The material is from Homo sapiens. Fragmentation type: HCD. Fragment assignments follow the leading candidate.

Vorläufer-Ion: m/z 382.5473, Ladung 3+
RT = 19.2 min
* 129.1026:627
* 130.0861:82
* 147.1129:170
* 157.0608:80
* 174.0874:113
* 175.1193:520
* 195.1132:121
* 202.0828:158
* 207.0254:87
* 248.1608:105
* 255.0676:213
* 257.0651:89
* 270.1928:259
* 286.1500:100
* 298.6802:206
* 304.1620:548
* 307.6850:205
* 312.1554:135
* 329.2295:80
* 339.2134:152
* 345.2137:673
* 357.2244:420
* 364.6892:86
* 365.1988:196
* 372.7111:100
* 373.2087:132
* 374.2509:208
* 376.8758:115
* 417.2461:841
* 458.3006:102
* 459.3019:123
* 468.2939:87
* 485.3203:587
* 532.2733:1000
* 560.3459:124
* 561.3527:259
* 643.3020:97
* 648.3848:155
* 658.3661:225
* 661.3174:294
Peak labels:
175.1193: y(1)
304.1620: y(2)
417.2461: y(3)
532.2733: y(4)
661.3174: y(5)
270.1928: b(2)
357.2244: b(3)
485.3203: b(4)
307.6850: b(5)++
365.1988: b(6)++
286.1500: y(2)-H2O
643.3020: y(5)-H2O
339.2134: b(3)-H2O
468.2939: b(4)-NH3
298.6802: b(5)-H2O++
329.2295: a(3)
376.8758: prec-NH3+++
ID: RLSKEDIER
ID confidence: 99%
Modifications: none; Molecular formula: C47H84N16O17; Monoisotopic mass: 1144.6200 Da; Cleavages seen: 7 of 8; From protein: Heat shock cognate 71 kDa protein (HSPA8, P11142); Taxon: Homo sapiens; Precursor neutral mass: 1144.620 Da; Stretches of unproven order: R1-L2